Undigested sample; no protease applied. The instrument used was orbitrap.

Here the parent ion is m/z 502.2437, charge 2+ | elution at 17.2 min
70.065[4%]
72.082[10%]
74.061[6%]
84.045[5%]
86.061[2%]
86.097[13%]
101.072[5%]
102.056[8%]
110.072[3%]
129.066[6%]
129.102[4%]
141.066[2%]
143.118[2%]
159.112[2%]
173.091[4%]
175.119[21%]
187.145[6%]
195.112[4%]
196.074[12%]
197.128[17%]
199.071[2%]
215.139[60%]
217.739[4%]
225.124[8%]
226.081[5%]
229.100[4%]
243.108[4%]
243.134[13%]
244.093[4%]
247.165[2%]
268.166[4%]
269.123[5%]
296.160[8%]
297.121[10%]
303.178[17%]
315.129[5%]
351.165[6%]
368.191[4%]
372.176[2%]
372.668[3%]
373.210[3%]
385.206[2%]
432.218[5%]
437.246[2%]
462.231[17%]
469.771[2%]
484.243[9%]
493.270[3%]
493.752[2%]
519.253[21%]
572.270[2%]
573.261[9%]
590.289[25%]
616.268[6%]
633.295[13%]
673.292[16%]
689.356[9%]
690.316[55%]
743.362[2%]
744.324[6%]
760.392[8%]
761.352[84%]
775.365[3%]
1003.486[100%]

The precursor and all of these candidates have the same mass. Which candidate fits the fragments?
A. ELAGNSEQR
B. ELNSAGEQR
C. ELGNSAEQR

Candidate A: ELAGNSEQR. b and y ions matched to peaks: 9 for A, 6 for B and 7 for C.

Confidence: 99%
Labelled peaks: 84.045 Imm-E-H2O; 86.097 Imm-L/I; 101.072 Imm-Q; 102.056 a1; 129.066 internal AG; 175.119 y1; 215.139 a2; 225.124 b2-H2O; 243.108 internal AGN; 243.134 b2; 296.160 b3-H2O; 303.178 y2; 372.176 y7-H2O²⁺; 372.668 y7-NH3²⁺; 432.218 y3; 519.253 y4; 572.270 b6; 616.268 y5-NH3; 633.295 y5; 673.292 y6-NH3; 690.316 y6; 744.324 y7-NH3; 761.352 y7; 1003.486 precursor